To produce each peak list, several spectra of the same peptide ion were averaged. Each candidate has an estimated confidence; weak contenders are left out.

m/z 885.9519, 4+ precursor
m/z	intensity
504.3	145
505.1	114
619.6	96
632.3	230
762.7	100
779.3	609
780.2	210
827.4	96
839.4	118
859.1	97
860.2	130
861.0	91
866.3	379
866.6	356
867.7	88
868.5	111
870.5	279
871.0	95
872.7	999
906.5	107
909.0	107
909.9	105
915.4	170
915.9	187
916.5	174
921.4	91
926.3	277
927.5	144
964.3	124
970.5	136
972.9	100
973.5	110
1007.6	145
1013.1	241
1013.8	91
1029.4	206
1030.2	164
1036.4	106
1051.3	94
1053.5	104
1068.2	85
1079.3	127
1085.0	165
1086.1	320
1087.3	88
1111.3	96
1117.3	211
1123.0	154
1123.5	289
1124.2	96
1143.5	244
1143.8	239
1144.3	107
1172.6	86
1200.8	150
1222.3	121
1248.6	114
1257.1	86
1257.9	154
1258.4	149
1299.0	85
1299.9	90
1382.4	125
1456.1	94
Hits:
1. AGTDAAIDSLKPYLDKGDIIIDGGNTFFQDTIR - almost certain
Formula: C157H246N40O53; Matched intensity: 41%; Protein match: 6-phosphogluconate dehydrogenase, decarboxylating (gnd, P00350); Position in protein: 78-110; Taxon: Escherichia coli; Order taken from the database: A1-L10, K11-G17, D30-R33
Interpreted peaks: b26+++ at 872.7, y6 at 779.3, b21++ at 1086.1, b12-NH3 or y9-H2O at 1123.5, y7 at 926.3, b22++ at 1143.5, y5 at 632.3, y6 iso1 at 780.2, b20++ at 1029.4, b18++ at 916.5, b10 at 915.4, b25++ at 1257.9, b24++ at 1200.8, y4 at 504.3, b19++ at 972.9, b17++ at 859.1

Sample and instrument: This one is from Escherichia coli. Frag. method: CID. Low-resolution MS/MS; allow 0.5 m/z on fragment masses.